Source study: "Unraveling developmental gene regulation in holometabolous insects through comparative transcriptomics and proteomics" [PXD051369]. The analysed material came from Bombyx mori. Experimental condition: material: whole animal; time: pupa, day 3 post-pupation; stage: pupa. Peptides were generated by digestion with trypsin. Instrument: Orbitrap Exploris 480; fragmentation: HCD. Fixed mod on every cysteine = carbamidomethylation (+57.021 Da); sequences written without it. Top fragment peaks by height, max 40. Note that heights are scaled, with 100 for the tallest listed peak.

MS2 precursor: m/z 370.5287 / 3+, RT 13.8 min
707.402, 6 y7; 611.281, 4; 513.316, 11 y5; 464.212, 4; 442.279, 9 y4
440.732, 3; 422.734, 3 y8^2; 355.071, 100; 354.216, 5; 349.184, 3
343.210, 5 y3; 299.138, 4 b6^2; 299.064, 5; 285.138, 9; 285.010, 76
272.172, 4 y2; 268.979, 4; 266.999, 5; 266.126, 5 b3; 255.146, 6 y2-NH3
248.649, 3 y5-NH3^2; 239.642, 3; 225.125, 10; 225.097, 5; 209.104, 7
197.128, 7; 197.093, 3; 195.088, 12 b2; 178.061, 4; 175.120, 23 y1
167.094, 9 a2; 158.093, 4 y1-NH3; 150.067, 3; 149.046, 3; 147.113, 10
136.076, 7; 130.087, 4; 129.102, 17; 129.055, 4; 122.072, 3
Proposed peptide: GHAHGHAVAPR, probability 99%
Molecular formula: C47H72N20O12; Mass error: +0.4 ppm; Explained intensity: 25%; Bond coverage: 8 of 10